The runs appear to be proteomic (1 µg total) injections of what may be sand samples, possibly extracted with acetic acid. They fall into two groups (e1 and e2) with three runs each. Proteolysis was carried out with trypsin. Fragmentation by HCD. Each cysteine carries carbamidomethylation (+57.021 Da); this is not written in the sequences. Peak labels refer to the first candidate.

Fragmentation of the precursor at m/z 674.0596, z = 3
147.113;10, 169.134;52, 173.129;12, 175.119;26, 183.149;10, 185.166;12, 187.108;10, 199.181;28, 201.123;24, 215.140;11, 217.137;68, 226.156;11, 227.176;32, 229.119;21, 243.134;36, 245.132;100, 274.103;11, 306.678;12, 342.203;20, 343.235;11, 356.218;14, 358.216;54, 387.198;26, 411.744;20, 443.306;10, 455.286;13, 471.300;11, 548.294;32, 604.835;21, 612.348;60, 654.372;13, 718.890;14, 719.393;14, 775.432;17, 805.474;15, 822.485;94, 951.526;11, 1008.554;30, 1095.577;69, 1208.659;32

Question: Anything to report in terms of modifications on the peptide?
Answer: The answer is no.

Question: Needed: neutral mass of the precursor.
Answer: The m/z less the proton mass (1.00728), all multiplied by 3, is 2019.157 Da.

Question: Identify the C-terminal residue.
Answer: Arginine, written R.

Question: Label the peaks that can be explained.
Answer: 175.119 y1; 387.198 y3; 612.348 y5; 306.678 y5++; 822.485 y7; 411.744 y7++; 951.526 y8; 1008.554 y9; 1095.577 y10; 548.294 y10++; 1208.659 y11; 604.835 y11++; 654.372 y12++; 718.890 y13++; 775.432 y14++; 245.132 b2; 358.216 b3; 471.300 b4; 217.137 a2; 443.306 a4; 173.129 internal IS-CO; 199.181 internal LL-CO; 201.123 internal IS; 215.140 internal LE-CO; 226.156 internal PK; 227.176 internal LL; 229.119 internal EV; 243.134 internal LE; 274.103 internal SGE; 342.203 internal LEV; 356.218 internal LLE; 455.286 internal LLEV; 719.393 y13++ 13C

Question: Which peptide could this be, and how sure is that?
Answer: LMLLLEVISGEPLPKPDR
Certainty: confident

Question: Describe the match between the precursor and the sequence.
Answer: The mass error is +6.5 ppm, as the calculated m/z is 674.0552.

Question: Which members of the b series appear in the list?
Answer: b2, b3 and b4.

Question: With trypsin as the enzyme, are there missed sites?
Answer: No.